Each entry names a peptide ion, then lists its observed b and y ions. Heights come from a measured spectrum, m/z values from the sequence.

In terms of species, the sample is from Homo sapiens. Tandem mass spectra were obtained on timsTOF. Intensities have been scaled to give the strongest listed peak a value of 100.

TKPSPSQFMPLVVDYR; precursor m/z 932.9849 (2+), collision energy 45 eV
338.182 71 y2
414.235 90 b4
598.320 31 b6
726.378 94 b7
861.483 100 y7
992.523 56 y8
1139.592 40 y9
1527.788 69 b14

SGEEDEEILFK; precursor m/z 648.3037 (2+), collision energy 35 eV
294.181 52 y2
407.265 76 y3
518.173 67 b5
520.349 36 y4
649.392 74 y5
776.258 52 b7
778.435 31 y6
889.342 26 b8
893.461 100 y7
1022.504 98 y8
1151.547 10 y9

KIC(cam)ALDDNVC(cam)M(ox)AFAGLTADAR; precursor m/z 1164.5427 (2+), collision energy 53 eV
402.217 75 b3
533.268 48 y5
703.373 36 y7
921.479 50 y9
992.516 62 y10
1029.503 100 b9

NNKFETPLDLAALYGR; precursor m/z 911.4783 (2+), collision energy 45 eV
395.204 100 y3
504.257 67 b4
508.288 37 y4
579.325 65 y5
633.299 25 b5
734.347 49 b6
763.446 84 y7
991.557 20 y9
1059.510 74 b9
1088.610 56 y10
1318.700 53 y12